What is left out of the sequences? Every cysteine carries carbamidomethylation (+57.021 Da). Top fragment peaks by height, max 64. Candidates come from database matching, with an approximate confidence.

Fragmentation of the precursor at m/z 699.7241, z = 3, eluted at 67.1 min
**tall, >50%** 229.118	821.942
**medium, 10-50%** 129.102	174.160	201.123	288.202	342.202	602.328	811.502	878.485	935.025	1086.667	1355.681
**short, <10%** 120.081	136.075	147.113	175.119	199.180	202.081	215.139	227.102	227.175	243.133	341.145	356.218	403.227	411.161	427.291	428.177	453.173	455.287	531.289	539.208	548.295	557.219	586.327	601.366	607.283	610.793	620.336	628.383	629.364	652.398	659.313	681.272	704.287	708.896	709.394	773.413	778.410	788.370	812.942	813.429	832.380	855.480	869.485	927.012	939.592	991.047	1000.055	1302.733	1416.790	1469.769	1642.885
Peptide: VELLPENSEFKPIVVDLR, probability 0.99
Calculated monoisotopic mass: 2096.1518 Da; Precursor error: -0.6 ppm; Intensity explained: 75%; Bond coverage: 13 of 17; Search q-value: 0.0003; Observed mass: 2096.150 Da
Fragment annotation:
y14++: 821.942
b2: 229.118
y2: 288.202
b3: 342.202
y7: 811.502
a2: 201.123
y15++: 878.485
y16++: 935.025
y9: 1086.667
y8: 939.592
internal-PEN: 341.145
y12++ isotope: 709.394
y12++: 708.896
internal-PENSEF: 704.287
y1: 175.119
internal-PE: 227.102
y11: 1302.733
imm(F): 120.081
internal-LL-CO: 199.180
internal-PENSE: 557.219
internal-LL: 227.175
y5: 601.366
y14-NH3++: 813.429
internal-EL-CO: 215.139
a4: 427.291
y14-H2O++: 812.942
internal-ELL: 356.218
internal-EL: 243.133
y12: 1416.790
y13++: 773.413
y3: 403.227
y14: 1642.885
internal-PENS: 428.177
internal-NS: 202.081
b4: 455.287
y15-H2O++: 869.485

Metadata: Digestion of the proteins employed trypsin. MS instrument: Q Exactive HF.